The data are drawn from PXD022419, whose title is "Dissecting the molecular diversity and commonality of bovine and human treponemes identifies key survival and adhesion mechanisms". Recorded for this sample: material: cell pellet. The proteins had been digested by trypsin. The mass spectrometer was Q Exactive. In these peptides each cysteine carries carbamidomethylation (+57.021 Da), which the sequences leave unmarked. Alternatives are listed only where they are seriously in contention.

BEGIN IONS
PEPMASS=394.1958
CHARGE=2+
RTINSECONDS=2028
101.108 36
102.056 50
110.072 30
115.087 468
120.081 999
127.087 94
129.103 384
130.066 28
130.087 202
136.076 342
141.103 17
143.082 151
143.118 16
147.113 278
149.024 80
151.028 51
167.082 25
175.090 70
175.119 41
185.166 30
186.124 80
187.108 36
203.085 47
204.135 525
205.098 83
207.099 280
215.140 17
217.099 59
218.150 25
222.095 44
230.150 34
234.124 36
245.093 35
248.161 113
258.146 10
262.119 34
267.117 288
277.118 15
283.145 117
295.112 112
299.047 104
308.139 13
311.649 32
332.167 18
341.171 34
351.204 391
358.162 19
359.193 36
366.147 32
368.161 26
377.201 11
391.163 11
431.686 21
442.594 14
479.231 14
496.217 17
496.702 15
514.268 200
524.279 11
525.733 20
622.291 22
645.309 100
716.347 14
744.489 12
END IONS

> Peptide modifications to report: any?
None to report.

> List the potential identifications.
AAMYFGK (firm, 99%)

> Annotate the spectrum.
y1 = 147.11; y2 = 204.14; y3 = 351.20; y4 = 514.27; y5 = 645.31; y6 = 716.35; b2 = 143.08; y1-H2O = 129.10; y1-NH3 = 130.09; y2-H2O = 186.12; y2-NH3 = 187.11; a2 = 115.09; int(AM-CO) = 175.09; int(AM) = 203.09; int(FG) = 205.10; int(MY-CO) = 267.12; int(MY) = 295.11; int(AMY) = 366.15; int(YFG) = 368.16; imm. K = 101.11; imm. F = 120.08; imm. Y = 136.08

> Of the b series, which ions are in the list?
b2.